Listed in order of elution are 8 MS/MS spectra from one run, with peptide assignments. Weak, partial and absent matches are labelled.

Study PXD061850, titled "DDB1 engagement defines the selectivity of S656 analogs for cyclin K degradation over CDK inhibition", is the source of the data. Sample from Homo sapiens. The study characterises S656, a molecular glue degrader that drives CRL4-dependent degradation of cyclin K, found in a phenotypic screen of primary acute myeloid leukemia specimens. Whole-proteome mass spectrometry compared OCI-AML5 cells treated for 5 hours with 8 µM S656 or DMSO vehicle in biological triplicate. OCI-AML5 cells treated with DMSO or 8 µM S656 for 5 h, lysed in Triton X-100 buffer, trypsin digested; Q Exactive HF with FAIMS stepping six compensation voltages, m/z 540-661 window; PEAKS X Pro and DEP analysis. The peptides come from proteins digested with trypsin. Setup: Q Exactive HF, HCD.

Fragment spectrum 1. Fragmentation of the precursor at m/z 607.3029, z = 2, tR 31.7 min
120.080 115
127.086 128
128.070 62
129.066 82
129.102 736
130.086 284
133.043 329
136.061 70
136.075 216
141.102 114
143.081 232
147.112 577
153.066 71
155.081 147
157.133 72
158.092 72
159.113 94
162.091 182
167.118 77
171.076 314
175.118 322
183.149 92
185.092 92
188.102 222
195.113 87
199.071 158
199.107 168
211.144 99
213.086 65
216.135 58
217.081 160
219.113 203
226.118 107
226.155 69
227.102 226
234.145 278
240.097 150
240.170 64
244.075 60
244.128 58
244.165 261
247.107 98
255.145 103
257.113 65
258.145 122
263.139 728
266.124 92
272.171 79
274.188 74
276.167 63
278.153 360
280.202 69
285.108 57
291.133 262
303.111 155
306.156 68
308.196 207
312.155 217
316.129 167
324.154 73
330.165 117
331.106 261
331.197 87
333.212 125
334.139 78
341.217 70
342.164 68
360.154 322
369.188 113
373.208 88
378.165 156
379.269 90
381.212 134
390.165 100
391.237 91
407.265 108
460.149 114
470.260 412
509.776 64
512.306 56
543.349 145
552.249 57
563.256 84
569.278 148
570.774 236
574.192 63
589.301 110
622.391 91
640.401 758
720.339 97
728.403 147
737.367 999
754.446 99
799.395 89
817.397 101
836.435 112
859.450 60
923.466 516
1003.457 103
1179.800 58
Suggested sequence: [+26.0157]-TYSVPAHQER [75%]
Neutral mass: 1212.591 Da
Matched peaks:
175.12	y1
569.28	y4
737.37	y6
369.19	y6^2
836.44	y7
923.47	y8
128.07	b1
291.13	b2
378.17	b3
158.09	y1-NH3
552.25	y4-NH3
720.34	y6-NH3
360.15	b3-H2O
263.14	a2
306.16	internal PAH
563.26	internal PAHQE
136.08	imm Y

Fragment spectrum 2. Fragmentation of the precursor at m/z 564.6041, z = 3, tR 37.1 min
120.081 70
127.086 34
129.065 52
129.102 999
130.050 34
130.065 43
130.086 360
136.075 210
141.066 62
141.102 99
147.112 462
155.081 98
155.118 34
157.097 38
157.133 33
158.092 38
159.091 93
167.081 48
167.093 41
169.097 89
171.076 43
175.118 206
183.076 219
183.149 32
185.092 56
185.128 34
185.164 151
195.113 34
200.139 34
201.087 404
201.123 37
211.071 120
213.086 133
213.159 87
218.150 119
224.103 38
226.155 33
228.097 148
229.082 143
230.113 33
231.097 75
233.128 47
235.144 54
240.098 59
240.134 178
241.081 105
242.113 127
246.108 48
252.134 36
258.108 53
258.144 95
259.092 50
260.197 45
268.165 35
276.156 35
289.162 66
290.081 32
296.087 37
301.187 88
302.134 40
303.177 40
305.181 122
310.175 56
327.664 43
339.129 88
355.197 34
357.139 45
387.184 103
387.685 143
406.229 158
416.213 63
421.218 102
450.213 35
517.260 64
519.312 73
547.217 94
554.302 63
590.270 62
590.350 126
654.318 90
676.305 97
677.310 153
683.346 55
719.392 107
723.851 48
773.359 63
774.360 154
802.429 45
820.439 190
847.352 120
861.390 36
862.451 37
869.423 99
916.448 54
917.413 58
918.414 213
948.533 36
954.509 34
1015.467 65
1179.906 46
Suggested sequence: [+26.0157]-DSQEEEKTEALTSAK [85%]
Precursor error: +0.4 ppm | Bond coverage: 11 of 14 | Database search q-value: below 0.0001 | Neutral mass: 1690.790 Da
Matched peaks:
147.11	y1
218.15	y2
305.18	y3
406.23	y4
519.31	y5
590.35	y6
719.39	y7
820.44	y8
948.53	y9
229.08	b2
357.14	b3
129.10	y1-H2O
130.09	y1-NH3
200.14	y2-H2O
201.12	y2-NH3
802.43	y8-H2O
723.85	y13-NH3^2
211.07	b2-H2O
339.13	b3-H2O
201.09	a2
302.13	internal TEA
387.18	internal EEK

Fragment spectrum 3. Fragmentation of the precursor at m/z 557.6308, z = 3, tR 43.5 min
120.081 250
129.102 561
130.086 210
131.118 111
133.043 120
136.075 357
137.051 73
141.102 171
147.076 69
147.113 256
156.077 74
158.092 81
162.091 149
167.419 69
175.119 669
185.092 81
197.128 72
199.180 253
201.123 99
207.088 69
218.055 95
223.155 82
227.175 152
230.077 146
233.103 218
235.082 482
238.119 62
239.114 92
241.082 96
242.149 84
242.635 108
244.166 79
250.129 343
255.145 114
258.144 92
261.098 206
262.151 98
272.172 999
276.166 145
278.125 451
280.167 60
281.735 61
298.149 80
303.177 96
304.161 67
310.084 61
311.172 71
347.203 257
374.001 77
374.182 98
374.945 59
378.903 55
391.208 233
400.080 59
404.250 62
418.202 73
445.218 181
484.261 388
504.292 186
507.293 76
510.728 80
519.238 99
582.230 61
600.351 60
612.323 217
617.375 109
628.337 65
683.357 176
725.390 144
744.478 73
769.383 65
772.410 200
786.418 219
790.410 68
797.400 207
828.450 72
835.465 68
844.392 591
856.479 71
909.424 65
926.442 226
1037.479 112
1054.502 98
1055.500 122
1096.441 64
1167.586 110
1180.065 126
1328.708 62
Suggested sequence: [+26.0157]-NHIILQENAQHATR [85%]
Precursor error: +3.4 ppm | Bond coverage: 12 of 13 | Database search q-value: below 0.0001 | Taxon: Homo sapiens | Neutral mass: 1669.871 Da
Matched peaks:
175.12	y1
276.17	y2
347.20	y3
484.26	y4
242.64	y4^2
612.32	y5
683.36	y6
797.40	y7
926.44	y8
1054.50	y9
1167.59	y10
278.13	b2
391.21	b3
504.29	b4
617.38	b5
158.09	y1-NH3
298.15	y5-NH3^2
909.42	y8-NH3
1037.48	y9-NH3
519.24	y9-NH3^2
261.10	b2-NH3
374.18	b3-NH3
600.35	b5-NH3
250.13	a2
1055.50	y9 13C

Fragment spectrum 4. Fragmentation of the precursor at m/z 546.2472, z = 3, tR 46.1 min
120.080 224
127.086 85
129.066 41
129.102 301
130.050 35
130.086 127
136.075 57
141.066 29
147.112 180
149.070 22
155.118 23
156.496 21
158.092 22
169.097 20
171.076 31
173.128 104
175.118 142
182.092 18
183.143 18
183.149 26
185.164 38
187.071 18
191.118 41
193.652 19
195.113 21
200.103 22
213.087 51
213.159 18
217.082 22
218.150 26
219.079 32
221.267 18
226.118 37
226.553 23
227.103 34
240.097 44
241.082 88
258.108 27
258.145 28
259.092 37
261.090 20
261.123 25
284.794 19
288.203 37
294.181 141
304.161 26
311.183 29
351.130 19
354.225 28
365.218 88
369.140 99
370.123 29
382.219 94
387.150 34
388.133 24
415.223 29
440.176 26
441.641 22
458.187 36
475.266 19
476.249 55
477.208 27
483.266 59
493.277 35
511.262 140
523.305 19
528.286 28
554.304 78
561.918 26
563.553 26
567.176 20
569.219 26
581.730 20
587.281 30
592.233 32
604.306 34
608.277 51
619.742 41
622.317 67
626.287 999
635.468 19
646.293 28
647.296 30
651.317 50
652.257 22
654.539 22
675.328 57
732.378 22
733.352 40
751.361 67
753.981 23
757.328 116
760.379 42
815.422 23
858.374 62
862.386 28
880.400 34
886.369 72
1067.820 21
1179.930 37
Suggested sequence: [+57.0215]-RPAEDMEEEQAFK [70%]
Neutral mass: 1635.720 Da
Matched peaks:
147.11	y1
294.18	y2
365.22	y3
493.28	y4
622.32	y5
751.36	y6
880.40	y7
311.18	b2
382.22	b3
511.26	b4
626.29	b5
757.33	b6
886.37	b7
129.10	y1-H2O
130.09	y1-NH3
475.27	y4-H2O
476.25	y4-NH3
604.31	y5-H2O
733.35	y6-H2O
862.39	y7-H2O
619.74	y10-NH3^2
608.28	b5-H2O
354.23	a3
483.27	a4
858.37	a7
169.10	internal PA
200.10	internal QA
240.10	internal EQ-H2O
241.08	internal EE-H2O
258.11	internal EQ
259.09	internal EE
261.09	internal ME
369.14	internal EEQ-H2O
370.12	internal EEE-H2O
387.15	internal EEQ
388.13	internal EEE
458.19	internal EEQA
120.08	imm F

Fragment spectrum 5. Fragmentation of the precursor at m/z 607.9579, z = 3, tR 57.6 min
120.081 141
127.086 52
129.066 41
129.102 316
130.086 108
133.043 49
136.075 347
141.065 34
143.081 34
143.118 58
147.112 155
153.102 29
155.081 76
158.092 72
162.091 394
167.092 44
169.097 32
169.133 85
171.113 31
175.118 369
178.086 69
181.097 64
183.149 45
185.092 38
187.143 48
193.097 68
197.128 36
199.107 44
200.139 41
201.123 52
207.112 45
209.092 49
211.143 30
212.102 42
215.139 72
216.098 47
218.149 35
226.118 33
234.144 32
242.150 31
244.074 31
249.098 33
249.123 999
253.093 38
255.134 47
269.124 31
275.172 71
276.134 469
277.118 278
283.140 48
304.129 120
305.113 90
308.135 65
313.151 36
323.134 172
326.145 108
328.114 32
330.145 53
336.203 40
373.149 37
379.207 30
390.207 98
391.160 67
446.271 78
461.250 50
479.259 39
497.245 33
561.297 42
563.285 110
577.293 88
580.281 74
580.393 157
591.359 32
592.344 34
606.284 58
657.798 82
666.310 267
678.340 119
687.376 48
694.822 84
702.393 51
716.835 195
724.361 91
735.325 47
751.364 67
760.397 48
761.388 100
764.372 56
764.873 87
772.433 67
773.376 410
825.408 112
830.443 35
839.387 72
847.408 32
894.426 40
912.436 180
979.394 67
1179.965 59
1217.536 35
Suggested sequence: [+26.0157]-SYLTPVRDEESESQR [70%]
Neutral mass: 1820.852 Da
Matched peaks:
175.12	y1
606.28	y5
735.33	y6
979.39	y8
666.31	y11^2
773.38	y13^2
277.12	b2
687.38	b6
716.84	b12^2
158.09	y1-NH3
1217.54	y10-NH3
657.80	y11-NH3^2
764.37	y13-H2O^2
249.12	a2
136.08	imm Y
764.87	y13-H2O^2 13C

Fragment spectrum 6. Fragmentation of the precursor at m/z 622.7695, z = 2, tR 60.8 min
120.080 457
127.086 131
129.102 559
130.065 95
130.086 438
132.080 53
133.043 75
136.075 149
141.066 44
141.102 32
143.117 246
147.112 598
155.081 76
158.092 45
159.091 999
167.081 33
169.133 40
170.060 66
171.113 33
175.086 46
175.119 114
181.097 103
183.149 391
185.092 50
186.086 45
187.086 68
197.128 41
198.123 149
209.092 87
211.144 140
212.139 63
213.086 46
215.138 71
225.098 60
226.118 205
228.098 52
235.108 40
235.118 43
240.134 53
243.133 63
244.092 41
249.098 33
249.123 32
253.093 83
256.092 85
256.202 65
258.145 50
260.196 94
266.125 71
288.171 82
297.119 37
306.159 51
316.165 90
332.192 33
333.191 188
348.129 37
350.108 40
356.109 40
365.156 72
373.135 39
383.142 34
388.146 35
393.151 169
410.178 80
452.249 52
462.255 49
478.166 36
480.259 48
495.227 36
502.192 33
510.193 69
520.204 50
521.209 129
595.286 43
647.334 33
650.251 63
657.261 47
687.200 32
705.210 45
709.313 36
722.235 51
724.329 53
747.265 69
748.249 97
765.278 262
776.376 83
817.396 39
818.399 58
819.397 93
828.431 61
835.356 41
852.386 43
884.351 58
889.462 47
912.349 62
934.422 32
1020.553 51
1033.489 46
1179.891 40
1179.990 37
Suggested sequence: [+26.0157]-NDHQEDFWK [90%]
Precursor error: -1.1 ppm | Bond coverage: 8 of 8 | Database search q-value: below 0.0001 | Taxon: Homo sapiens | Neutral mass: 1243.524 Da
Matched peaks:
147.11	y1
333.19	y2
480.26	y3
595.29	y4
724.33	y5
852.39	y6
495.23	y7^2
141.07	b1
256.09	b2
393.15	b3
521.21	b4
650.25	b5
765.28	b6
383.14	b6^2
912.35	b7
129.10	y1-H2O
130.09	y1-NH3
316.17	y2-NH3
835.36	y6-NH3
747.27	b6-H2O
748.25	b6-NH3
228.10	a2
365.16	a3
884.35	a7
225.10	internal DH-CO
253.09	internal DH
266.13	internal HQ
373.14	internal QED
510.19	internal DHQE
520.20	internal QEDF
120.08	imm F
159.09	imm W

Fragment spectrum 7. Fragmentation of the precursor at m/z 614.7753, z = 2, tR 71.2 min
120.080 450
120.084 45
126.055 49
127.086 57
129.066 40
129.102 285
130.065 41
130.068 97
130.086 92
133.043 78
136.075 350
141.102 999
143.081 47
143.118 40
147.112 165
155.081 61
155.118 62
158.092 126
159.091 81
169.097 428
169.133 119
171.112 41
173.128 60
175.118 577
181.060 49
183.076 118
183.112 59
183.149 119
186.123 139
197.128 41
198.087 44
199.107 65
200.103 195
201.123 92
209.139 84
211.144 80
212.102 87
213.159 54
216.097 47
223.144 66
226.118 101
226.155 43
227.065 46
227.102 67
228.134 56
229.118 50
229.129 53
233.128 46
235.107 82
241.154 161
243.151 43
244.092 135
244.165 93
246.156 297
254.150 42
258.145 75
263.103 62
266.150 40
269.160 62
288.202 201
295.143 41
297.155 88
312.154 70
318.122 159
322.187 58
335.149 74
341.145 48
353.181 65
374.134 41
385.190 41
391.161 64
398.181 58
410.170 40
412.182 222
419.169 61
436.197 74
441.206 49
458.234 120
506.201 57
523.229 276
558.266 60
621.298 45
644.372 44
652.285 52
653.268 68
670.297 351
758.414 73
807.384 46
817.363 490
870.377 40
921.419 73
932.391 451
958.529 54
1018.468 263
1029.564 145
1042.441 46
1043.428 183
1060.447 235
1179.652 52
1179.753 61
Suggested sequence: [+26.0157]-AAQDFFSTC[+57.0215]R [85%]
Precursor error: +1.5 ppm | Bond coverage: 8 of 9 | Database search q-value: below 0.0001 | Taxon: Homo sapiens | Neutral mass: 1227.536 Da
Matched peaks:
175.12	y1
335.15	y2
436.20	y3
523.23	y4
670.30	y5
817.36	y6
932.39	y7
1060.45	y8
169.10	b2
297.16	b3
412.18	b4
158.09	y1-NH3
318.12	y2-NH3
419.17	y3-NH3
506.20	y4-NH3
652.29	y5-H2O
653.27	y5-NH3
1042.44	y8-H2O
1043.43	y8-NH3
141.10	a2
269.16	a3
200.10	internal AQ
216.10	internal QD-CO
235.11	internal FS
244.09	internal QD
263.10	internal DF
295.14	internal FF
391.16	internal QDF
410.17	internal DFF
120.08	imm F
133.04	imm C(cam)

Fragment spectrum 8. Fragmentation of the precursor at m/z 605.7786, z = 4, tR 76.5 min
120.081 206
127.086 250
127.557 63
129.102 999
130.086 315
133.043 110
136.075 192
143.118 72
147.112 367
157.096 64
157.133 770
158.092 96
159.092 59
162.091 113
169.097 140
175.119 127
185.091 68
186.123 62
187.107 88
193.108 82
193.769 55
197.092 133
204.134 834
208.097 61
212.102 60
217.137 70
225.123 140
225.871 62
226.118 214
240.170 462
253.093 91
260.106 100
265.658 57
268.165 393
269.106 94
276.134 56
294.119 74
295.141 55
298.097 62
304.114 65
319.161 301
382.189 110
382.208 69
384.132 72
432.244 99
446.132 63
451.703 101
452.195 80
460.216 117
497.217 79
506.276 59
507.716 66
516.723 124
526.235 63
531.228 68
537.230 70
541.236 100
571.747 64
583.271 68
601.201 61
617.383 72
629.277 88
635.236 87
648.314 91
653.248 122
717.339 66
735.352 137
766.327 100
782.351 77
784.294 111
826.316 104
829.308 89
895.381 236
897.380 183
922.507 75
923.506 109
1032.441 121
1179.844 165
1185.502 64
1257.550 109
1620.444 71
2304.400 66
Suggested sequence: [+26.0157]-LQNGDLDHMIPQHC[+57.0215]SSELDGK [85%]
Precursor error: -1.8 ppm | Bond coverage: 12 of 20 | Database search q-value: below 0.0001 | Taxon: Homo sapiens | Neutral mass: 2419.085 Da
Matched peaks:
147.11	y1
204.13	y2
319.16	y3
432.24	y4
648.31	y6
735.35	y7
895.38	y8
1032.44	y9
516.72	y9^2
1257.55	y11
629.28	y11^2
268.17	b2
382.21	b3
460.22	b8^2
129.10	y1-H2O
130.09	y1-NH3
186.12	y2-H2O
187.11	y2-NH3
717.34	y7-H2O
507.72	y9-H2O^2
571.75	y10-H2O^2
537.23	b5-NH3
451.70	b8-NH3^2
240.17	a2
304.11	internal SSE
382.19	internal HMI
384.13	internal DHM
497.22	internal LDHM
133.04	imm C(cam)